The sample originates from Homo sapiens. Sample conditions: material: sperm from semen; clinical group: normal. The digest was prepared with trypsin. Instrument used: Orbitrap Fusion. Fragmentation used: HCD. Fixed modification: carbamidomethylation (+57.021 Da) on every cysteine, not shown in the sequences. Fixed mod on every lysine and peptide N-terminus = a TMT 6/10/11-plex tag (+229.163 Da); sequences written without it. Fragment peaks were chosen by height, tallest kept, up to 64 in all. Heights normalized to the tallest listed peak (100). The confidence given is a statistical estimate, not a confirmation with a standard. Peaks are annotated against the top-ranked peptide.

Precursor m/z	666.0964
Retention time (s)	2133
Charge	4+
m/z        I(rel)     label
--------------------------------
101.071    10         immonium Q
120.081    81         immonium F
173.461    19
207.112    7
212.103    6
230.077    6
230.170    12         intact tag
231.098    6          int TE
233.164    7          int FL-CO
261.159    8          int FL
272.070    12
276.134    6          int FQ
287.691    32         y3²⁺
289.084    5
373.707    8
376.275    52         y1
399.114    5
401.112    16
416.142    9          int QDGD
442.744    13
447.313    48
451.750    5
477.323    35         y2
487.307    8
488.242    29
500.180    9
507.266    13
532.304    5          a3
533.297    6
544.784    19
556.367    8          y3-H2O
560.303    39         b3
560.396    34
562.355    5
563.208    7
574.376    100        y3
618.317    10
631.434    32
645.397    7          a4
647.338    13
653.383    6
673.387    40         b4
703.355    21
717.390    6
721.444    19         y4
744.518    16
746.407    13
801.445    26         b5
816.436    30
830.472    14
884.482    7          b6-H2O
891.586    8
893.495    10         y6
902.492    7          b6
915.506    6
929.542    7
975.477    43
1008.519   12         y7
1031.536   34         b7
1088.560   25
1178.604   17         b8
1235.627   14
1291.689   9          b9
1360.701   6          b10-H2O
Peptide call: SGWLQTEFLSFQDGDFPTK
Certainty: confident, 99%
Elemental formula: C118[13C]8H183N25[15N]2O36 | Precursor error: +1.4 ppm | Matched intensity: 53% | Cleavages seen: 13 of 18 | Protein: Acrosin-binding protein (ACRBP, Q8NEB7) | Residues: 457-475 | Taxon: Homo sapiens | Precursor neutral mass: 2660.356 Da